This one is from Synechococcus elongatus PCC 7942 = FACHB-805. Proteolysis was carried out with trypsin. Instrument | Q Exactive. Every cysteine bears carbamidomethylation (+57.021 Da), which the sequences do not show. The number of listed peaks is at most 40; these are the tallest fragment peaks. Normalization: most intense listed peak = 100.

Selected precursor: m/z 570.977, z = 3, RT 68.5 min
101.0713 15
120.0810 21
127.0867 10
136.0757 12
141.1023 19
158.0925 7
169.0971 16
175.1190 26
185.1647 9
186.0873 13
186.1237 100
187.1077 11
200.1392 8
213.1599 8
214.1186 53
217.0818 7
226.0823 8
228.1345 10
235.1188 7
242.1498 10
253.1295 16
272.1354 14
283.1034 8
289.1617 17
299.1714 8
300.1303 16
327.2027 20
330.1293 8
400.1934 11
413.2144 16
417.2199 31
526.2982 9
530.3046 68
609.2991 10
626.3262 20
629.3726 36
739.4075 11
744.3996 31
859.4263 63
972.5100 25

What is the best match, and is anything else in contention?
NVIGQNLLDDVLQNR
Confidence: secure, 99%

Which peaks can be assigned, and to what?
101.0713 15 immonium Q
120.0810 21 unassigned
127.0867 10 unassigned
136.0757 12 unassigned
141.1023 19 unassigned
158.0925 7 y1-NH3+
169.0971 16 unassigned
175.1190 26 y1+
185.1647 9 int(VI-CO)
186.0873 13 int(GQ)
186.1237 100 a2+
187.1077 11 unassigned
200.1392 8 int(NL-CO)
213.1599 8 int(VI)
214.1186 53 b2+
217.0818 7 unassigned
226.0823 8 unassigned
228.1345 10 int(NL)
235.1188 7 unassigned
242.1498 10 int(LQ)
253.1295 16 unassigned
272.1354 14 y2-NH3+
283.1034 8 unassigned
289.1617 17 y2+
299.1714 8 int(IGQ)
300.1303 16 int(GQN)
327.2027 20 b3+
330.1293 8 int(DDV)
400.1934 11 y3-NH3+
413.2144 16 int(IGQN)
417.2199 31 y3+
526.2982 9 unassigned
530.3046 68 y4+
609.2991 10 b6-NH3+
626.3262 20 b6+
629.3726 36 y5+
739.4075 11 b7+
744.3996 31 y6+
859.4263 63 y7+
972.5100 25 y8+

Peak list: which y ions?
y1, y2, y3, y4, y5, y6, y7 and y8.

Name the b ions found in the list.
b2, b3, b6 and b7.

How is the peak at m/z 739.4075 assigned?
Ion: b7+. m/z: 739.4075. Corresponds to the first 7 residues (NVIGQNL), charge 1+.